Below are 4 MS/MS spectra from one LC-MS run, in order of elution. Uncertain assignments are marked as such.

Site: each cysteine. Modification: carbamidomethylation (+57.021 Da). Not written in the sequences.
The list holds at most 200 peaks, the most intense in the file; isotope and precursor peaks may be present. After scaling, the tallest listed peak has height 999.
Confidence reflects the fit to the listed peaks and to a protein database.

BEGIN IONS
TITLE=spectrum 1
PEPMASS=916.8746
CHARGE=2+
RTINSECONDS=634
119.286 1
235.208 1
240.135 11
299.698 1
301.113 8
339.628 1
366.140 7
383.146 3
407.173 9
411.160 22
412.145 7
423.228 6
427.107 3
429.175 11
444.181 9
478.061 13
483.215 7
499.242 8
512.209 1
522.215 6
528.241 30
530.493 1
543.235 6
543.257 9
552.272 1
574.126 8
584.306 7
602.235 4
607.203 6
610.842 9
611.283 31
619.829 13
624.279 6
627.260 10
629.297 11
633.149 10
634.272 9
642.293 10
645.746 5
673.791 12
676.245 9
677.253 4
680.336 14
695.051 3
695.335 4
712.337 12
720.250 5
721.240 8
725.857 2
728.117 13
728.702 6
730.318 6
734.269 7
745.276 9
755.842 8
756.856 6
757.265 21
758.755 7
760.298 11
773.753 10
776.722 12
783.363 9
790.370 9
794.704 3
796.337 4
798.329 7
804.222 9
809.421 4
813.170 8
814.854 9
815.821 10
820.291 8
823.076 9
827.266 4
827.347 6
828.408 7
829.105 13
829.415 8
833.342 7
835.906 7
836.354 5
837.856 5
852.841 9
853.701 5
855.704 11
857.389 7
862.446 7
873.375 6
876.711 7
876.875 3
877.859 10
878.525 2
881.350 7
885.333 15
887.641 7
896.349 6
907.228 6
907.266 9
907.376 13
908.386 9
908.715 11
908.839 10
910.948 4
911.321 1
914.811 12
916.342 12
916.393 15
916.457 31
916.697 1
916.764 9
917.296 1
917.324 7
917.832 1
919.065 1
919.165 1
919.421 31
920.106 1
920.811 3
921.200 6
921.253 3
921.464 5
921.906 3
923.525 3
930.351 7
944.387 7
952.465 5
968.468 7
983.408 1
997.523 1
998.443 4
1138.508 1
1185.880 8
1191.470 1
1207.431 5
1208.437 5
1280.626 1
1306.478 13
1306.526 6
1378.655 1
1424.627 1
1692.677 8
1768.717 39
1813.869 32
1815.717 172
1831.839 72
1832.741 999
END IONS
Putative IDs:
#1 QNDAVNSCWM[Oxidation]PDSHR (confidence 0.60)
#2 other (confidence 0.40)
Marked peaks: {"411.160": "b4-H2O", "412.145": "b4-NH3", "429.175": "b4", "528.241": "b5", "611.283": "y5", "624.279": "b6-H2O", "642.293": "b6", "852.841": "y14^2", "944.387": "y7", "1191.470": "y9", "1832.741": "prec"}

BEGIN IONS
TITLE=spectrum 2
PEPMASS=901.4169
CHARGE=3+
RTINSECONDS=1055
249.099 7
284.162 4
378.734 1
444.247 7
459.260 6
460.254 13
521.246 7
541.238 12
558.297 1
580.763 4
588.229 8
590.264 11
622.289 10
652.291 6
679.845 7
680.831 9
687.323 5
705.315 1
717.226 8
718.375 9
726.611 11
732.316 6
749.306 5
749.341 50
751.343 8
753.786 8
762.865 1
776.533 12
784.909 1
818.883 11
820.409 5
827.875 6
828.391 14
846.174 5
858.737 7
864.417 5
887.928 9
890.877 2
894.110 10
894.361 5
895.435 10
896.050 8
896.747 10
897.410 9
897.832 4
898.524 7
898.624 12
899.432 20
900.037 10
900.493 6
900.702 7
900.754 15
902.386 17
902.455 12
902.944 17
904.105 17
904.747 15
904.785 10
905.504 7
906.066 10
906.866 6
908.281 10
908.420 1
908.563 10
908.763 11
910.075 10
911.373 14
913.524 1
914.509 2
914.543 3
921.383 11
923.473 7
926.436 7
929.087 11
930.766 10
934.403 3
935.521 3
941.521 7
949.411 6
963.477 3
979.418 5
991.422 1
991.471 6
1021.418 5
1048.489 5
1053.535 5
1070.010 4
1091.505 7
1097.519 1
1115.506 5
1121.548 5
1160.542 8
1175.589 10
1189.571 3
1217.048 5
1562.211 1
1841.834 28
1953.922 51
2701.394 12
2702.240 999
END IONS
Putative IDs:
#1 LKSDNESKEETVYMGELPMMTNR (confidence 0.60)
#2 other (confidence 0.40)
Marked peaks: {"444.247": "b4", "521.246": "y4", "558.297": "b5", "590.264": "y10^2", "622.289": "b11-H2O^2", "652.291": "y5", "680.831": "b12^2", "687.323": "b6", "732.316": "y6-NH3", "749.341": "y6", "762.865": "y13-H2O^2", "818.883": "b14-H2O^2", "827.875": "b14^2", "895.435": "prec-H2O^3", "991.471": "y8", "1048.489": "y9", "1091.505": "b19^2", "1160.542": "b10", "1953.922": "b17", "2702.240": "prec"}

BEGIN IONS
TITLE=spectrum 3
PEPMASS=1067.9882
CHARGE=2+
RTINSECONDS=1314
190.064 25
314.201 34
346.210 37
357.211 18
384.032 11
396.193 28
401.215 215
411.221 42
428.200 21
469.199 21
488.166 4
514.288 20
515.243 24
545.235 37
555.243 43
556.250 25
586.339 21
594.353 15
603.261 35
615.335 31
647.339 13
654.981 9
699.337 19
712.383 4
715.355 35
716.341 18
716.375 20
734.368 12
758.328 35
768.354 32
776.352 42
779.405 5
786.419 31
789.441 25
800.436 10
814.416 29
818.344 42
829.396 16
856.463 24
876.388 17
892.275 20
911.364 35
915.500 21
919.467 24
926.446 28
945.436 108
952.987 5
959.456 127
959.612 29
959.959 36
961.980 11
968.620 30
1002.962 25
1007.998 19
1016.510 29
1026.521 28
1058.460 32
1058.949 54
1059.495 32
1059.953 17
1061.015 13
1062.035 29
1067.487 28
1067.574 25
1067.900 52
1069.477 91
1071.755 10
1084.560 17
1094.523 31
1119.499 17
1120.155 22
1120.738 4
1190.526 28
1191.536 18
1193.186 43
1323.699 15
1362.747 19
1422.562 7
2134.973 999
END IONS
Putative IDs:
#1 GCPLSSIVMANECAMLPER (confidence 0.90)
Formula: C87H147N25O29S4
Bond coverage: 8 of 18
Marked peaks: {"190.064": "a2", "401.215": "y3", "428.200": "b4", "699.337": "y6-NH3", "715.355": "b7", "716.375": "y6", "786.419": "a8", "814.416": "b8", "945.436": "b9", "959.456": "y17^2", "959.959": "y17^2 iso1", "1016.510": "b10", "1059.495": "prec-NH3^2", "1119.499": "y9", "1190.526": "y10", "1191.536": "y10 iso1", "2134.973": "prec"}

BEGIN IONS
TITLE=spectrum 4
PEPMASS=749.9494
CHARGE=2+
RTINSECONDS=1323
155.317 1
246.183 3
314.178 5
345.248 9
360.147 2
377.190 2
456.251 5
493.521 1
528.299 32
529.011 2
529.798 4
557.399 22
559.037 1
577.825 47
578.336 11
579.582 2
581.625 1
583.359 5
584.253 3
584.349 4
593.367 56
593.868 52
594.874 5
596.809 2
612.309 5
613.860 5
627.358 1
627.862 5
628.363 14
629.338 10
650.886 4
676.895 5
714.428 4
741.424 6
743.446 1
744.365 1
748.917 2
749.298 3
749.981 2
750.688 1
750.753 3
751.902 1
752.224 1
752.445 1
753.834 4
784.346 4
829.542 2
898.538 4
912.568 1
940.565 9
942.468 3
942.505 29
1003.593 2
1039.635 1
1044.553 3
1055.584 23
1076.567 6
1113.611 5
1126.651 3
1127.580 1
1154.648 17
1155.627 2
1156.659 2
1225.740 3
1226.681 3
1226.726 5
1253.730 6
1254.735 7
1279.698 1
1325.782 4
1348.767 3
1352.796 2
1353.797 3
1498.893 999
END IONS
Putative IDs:
#1 VVDIRPFDLVVVK (confidence 0.90)
Formula: C71H119N17O18
Bond coverage: 8 of 12
Marked peaks: {"246.183": "y2", "345.248": "y3", "528.299": "b9^2", "557.399": "y5", "577.825": "b10^2", "583.359": "b5", "593.367": "y10^2", "593.868": "y10^2 iso1", "627.358": "b11^2", "650.886": "y11^2", "676.895": "b12^2", "741.424": "prec-NH3^2", "898.538": "y8-H2O", "942.505": "b8", "1055.584": "b9", "1126.651": "a10", "1154.648": "b10", "1253.730": "b11", "1254.735": "b11 iso1", "1352.796": "b12", "1498.893": "prec"}

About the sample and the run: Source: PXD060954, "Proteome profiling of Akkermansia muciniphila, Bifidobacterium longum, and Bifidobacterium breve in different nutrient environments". Sample source (organism): Akkermansia muciniphila ATCC BAA-835. The study asks how glycans shape growth and protein expression of Akkermansia muciniphila, Bifidobacterium breve and Bifidobacterium longum in monoculture and pairwise co-culture. Cultures were grown anaerobically for 24 h in BHI base medium alone or with glucose + N-acetylglucosamine, mucin or arabinoxylan, with three biological replicates each, and analysed by label-free proteomics. Experimental condition: strain: ATCC BAA-835; treatment: monoculture; medium: BHI base medium; material: cell pellet; time: 24 h. Protein digestion was performed with trypsin. For these measurements the instrument was timsTOF Pro.